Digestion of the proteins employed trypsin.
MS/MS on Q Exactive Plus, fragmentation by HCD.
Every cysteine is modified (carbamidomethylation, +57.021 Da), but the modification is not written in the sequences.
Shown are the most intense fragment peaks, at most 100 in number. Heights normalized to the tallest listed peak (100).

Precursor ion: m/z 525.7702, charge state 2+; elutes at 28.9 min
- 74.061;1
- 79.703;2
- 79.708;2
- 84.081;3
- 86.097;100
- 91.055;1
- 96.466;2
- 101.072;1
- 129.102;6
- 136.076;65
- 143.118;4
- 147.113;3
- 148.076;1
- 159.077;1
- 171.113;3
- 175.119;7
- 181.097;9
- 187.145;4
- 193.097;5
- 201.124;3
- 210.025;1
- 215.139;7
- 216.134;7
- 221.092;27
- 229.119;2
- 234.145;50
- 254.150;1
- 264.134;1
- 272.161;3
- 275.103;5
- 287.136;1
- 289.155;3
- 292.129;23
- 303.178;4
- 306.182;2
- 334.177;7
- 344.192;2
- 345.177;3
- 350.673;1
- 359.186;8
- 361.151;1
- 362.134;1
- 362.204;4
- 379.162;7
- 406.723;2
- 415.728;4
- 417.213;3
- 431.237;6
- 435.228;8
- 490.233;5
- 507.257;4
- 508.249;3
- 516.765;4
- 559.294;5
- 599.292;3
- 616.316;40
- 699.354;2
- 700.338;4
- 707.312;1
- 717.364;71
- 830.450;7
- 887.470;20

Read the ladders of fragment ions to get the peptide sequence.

The precursor has m/z 525.7702 and charge 2+, which gives a neutral mass of 1049.526 Da.

y series, read from the C-terminus, starting from water plus a proton (19.018):
y1 175.119: +156.101 = R
y2 303.178: +128.059 = Q
y3 431.237: +128.059 = Q
y4 559.294: +128.057 = Q
y5 616.316: +57.022 = G
y6 717.364: +101.048 = T
y7 830.450: +113.086 = L/I
y8 887.470: +57.020 = G
Taking the last y ion from MH+ leaves 163.06 = Y

Here is the b series, read from the N-terminus and starting from a proton (1.007):
b2 221.092: +220.085 = a mass that would fit G + Y
b3 334.177: +113.085 = L/I
b4 435.228: +101.051 = T

Calculated mass 1049.525 Da; matched peptide YGITGQQQR. The steps do not tell L from I, so the letters chosen there are not shown by the ladders.

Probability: 99%
Peak assignments: 74.061 imm. T | 86.097 imm. L/I | 101.072 imm. Q | 136.076 imm. Y | 143.118 int GI-CO | 159.077 int TG | 171.113 int GI | 175.119 y1 | 187.145 int IT-CO | 193.097 a2 | 215.139 int IT | 221.092 b2 | 254.150 int GIT-H2O | 272.161 int GIT | 287.136 int TGQ | 303.178 y2 | 306.182 a3 | 334.177 b3 | 350.673 y6-NH3^2 | 359.186 y6^2 | 406.723 y7-H2O^2 | 415.728 y7^2 | 417.213 b4-H2O | 431.237 y3 | 435.228 b4 | 516.765 precursor-H2O^2 | 559.294 y4 | 599.292 y5-NH3 | 616.316 y5 | 699.354 y6-H2O | 700.338 y6-NH3 | 717.364 y6 | 830.450 y7 | 887.470 y8